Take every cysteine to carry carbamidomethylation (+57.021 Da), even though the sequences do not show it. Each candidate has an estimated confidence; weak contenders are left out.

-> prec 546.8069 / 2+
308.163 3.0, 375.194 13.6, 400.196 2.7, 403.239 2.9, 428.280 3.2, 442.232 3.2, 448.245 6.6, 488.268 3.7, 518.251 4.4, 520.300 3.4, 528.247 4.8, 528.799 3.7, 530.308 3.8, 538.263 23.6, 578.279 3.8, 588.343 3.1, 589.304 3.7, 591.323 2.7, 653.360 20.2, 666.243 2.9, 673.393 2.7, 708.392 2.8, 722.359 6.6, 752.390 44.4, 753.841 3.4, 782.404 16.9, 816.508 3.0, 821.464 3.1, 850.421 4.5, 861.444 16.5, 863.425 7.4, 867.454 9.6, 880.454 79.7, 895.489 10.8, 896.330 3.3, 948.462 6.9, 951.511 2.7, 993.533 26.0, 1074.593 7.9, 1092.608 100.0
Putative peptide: VLQK(hib)YAER (90%)
Modifications: hydroxyisobutyrylation on K4; Chemical formula: C49H81N13O15; Precursor mass error: +1.6 ppm; Cleavages seen: 5 of 7; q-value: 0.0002; Protein's organism: Mus musculus; Observed mass: 1091.599 Da; Residues whose order the peaks leave open: A6-R8
Ion assignments: y3 at 375.19, y4 at 538.26, y5 at 752.39, y6 at 880.45, y7 at 993.53, y6-NH3 at 863.43, y7-H2O++ at 488.27, parent at 1092.61, internal-K(hib)YAE at 578.28

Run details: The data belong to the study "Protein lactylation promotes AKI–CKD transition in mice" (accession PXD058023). organism=Mus musculus. The sample: material: kidney. The digest was prepared with trypsin. Instrument: timsTOF Pro. Charge deconvolution was applied to those fragments whose charge was readable.